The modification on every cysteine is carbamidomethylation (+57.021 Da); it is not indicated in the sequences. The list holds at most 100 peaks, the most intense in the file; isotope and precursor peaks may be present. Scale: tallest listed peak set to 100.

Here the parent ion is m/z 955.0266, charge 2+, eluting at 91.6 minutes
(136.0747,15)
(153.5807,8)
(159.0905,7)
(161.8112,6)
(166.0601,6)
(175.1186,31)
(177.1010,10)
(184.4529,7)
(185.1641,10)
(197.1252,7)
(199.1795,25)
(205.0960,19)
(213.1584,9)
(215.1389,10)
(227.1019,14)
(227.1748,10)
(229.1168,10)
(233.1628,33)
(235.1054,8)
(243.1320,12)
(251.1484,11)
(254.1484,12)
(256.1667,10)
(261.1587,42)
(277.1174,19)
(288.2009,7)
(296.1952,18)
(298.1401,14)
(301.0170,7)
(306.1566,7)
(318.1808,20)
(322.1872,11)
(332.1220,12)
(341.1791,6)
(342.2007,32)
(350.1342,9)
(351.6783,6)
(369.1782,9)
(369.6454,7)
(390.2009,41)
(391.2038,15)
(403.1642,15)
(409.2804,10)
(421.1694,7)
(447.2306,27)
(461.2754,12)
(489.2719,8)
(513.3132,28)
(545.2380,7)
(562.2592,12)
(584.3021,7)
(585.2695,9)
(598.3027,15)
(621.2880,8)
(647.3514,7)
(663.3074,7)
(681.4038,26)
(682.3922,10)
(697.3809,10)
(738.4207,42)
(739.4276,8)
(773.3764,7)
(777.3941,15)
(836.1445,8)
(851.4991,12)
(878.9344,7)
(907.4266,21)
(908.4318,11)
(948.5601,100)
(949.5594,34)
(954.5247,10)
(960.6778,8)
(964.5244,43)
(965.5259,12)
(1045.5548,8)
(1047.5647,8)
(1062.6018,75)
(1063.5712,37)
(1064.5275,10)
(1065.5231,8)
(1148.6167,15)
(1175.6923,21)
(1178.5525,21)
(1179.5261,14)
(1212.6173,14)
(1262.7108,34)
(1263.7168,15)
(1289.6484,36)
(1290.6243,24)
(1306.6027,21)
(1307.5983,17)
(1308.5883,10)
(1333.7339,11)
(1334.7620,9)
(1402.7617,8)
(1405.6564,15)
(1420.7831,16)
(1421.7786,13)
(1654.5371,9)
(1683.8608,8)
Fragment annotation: 175.12 is y1, 288.20 is y2, 513.31 is y5, 681.40 is y7, 738.42 is y8, 851.50 is y9, 948.56 is y10, 1062.60 is y11, 1175.69 is y12, 1262.71 is y13, 1333.73 is y14, 1420.78 is y15, 227.17 is b2, 342.20 is b3, 489.27 is b4, 647.35 is b6, 1402.76 is y15-H2O, 199.18 is a2, 461.28 is a4, 332.12 is int(DFS-H2O), 350.13 is int(DFS), 421.17 is int(DFSA), 739.43 is y8 iso1, 949.56 is y10 iso1, 1263.72 is y13 iso1, 1421.78 is y15 iso1
Suggested sequence: LIDFSASINPLGPAPGALR
Certainty: almost certain, 99%
Alternative assignments: -
Modified residues: none; Elemental formula: C87H141N23O25; Calculated monoisotopic mass: 1908.0469 Da; Precursor mass error: -4.3 ppm; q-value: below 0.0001; Organism: Nitrospira moscoviensis; Observed mass: 1908.039 Da; Order taken from the database: P13-A14, P15-A17

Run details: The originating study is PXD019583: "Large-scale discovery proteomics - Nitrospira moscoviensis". Sampled organism(s): Nitrospira moscoviensis. Recorded for this sample: run type: fraction series; strain: M-1; genome: NZ_CP011801.1; material: cells; medium: NOB mineral salts medium with nitrite; setting: membrane bioreactor, steady state; extract: soluble protein fraction, high pH reversed-phase fractionated; fraction: high pH fraction 8. Digestion: trypsin. Note that the instrument was Q Exactive.